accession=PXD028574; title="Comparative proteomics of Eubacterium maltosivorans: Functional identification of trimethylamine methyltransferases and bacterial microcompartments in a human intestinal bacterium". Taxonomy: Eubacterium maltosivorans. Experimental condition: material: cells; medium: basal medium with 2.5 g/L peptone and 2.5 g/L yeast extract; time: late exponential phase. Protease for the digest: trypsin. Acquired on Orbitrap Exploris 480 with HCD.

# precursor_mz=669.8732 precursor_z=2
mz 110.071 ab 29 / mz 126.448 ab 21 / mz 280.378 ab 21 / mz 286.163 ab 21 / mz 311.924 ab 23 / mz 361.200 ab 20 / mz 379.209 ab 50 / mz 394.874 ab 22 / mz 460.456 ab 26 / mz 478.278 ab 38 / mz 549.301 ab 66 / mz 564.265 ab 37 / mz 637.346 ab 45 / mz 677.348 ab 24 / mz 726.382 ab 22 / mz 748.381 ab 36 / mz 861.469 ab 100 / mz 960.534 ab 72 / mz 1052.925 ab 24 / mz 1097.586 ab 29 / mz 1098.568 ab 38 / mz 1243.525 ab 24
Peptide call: IQHVIAISGGESK
ID confidence: confident
PTMs: none; Theoretical neutral mass: 1337.7303 Da; Precursor mass error: +1.1 ppm; Explained intensity: 64%; Bond coverage: 6 of 12; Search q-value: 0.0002; Protein's organism: Eubacterium maltosivorans; Stretches of unproven order: I1-Q2, S8-K13
Identified fragments: 564.265 = y6 | 677.348 = y7 | 748.381 = y8 | 861.469 = y9 | 960.534 = y10 | 1097.586 = y11 | 549.301 = y11++ | 379.209 = b3 | 478.278 = b4 | 361.200 = b3-H2O | 110.071 = imm H